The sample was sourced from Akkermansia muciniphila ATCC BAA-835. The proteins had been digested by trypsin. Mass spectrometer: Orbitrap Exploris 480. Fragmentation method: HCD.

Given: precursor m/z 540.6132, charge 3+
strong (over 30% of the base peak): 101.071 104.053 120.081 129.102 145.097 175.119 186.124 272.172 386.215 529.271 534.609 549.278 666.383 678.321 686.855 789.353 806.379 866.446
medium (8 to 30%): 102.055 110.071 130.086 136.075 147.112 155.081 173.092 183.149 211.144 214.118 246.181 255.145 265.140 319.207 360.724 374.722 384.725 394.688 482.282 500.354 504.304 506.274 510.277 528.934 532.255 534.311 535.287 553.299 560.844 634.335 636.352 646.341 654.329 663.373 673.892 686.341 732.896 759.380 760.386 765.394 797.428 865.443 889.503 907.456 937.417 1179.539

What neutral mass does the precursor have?
Subtract 1.00728 from the m/z and multiply the result by 3: 1618.818 Da.

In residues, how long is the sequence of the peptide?
Number of residues: 13.

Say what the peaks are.
* 175.119 = y1
* 272.172 = y2
* 386.215 = y3
* 549.278 = y4
* 678.321 = y5
* 806.379 = y6
* 937.417 = y7
* 1179.539 = y9
* 654.329 = y10++
* 255.145 = y2-NH3
* 532.255 = y4-NH3
* 789.353 = y6-NH3
* 394.688 = y6-H2O++
* 553.299 = b5-NH3
* 666.383 = b6-NH3
* 797.428 = b7-NH3
* 101.071 = a1
* 534.609 = precursor-H2O+++
* 102.055 = imm(E)
* 104.053 = imm(M)
* 136.075 = imm(Y)

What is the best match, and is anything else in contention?
#1 QALKELMQEYNPR (99%)

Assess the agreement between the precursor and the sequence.
Computed m/z 540.6119, giving +2.5 ppm error.

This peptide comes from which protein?
Alpha/beta hydrolase (Amuc_0194, B2UM89), residues 303 to 315.

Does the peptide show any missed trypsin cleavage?
The count is 1, after K4.